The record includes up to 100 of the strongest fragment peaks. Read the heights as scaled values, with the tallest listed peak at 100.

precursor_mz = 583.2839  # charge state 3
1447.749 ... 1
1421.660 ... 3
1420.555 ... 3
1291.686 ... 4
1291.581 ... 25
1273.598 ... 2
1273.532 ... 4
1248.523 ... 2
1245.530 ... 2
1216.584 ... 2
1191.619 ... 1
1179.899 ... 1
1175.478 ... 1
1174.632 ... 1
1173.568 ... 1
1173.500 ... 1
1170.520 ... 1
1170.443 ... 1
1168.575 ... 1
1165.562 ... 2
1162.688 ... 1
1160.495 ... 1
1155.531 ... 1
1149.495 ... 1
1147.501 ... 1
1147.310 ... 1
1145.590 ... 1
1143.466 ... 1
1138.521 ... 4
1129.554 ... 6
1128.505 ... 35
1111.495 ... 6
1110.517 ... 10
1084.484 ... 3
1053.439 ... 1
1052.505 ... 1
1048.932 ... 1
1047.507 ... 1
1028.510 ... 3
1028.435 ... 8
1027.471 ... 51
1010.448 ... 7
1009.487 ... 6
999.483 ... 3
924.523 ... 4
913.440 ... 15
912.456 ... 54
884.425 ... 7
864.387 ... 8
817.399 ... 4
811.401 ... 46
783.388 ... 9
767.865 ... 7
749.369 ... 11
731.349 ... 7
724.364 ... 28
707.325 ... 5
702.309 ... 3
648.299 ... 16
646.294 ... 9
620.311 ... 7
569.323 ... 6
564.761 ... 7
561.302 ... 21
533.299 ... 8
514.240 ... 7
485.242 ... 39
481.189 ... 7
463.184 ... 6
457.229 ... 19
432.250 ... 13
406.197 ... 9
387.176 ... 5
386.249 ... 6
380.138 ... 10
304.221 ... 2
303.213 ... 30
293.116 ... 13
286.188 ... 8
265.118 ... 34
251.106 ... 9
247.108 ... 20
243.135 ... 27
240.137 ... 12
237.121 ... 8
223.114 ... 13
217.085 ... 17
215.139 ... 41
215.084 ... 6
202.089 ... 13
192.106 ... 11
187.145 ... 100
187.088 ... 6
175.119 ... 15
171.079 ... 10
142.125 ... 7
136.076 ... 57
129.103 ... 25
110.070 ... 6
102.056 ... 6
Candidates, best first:
* TLLEYTDTSYEEKR [firm, 99%]
Molecular formula: C76H118N18O29
Theoretical neutral mass: 1746.8312 Da
Error: -0.8 ppm
Cleavages seen: 11 of 13
Source protein: Glutathione S-transferase (LOC100357148, G1TY06)
Position in protein: 19-32
Species: Oryctolagus cuniculus
Residues whose order the peaks leave open: T1-L2, L3-E4
Marked peaks:
ion	m/z
immonium E	102.056
immonium Y	136.076
y1	175.119
a2	187.145
b2	215.139
YT-CO internal	237.121
LE internal	243.135
YT-H2O internal	247.108
YT internal	265.118
y2-NH3	286.188
EY internal	293.116
y2	303.213
y6++	406.197
y3	432.250
y8++	514.240
y4	561.302
y9++	564.761
y10++	646.294
y11-NH3++	702.309
y5-NH3	707.325
y5	724.364
y6	811.401
y7	912.456
y8-NH3	1010.448
y8	1027.471
y9-H2O	1110.517
y9-NH3	1111.495
y9	1128.505
y10	1291.581

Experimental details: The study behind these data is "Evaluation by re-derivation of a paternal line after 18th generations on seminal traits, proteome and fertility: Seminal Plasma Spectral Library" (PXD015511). The sample material stems from Oryctolagus cuniculus. Sample conditions: strain: paternal line R; material: seminal plasma; extract: 1D SDS-PAGE gel slices, in-gel trypsin digest. Digestion of the proteins employed trypsin. Spectra from TripleTOF 5600.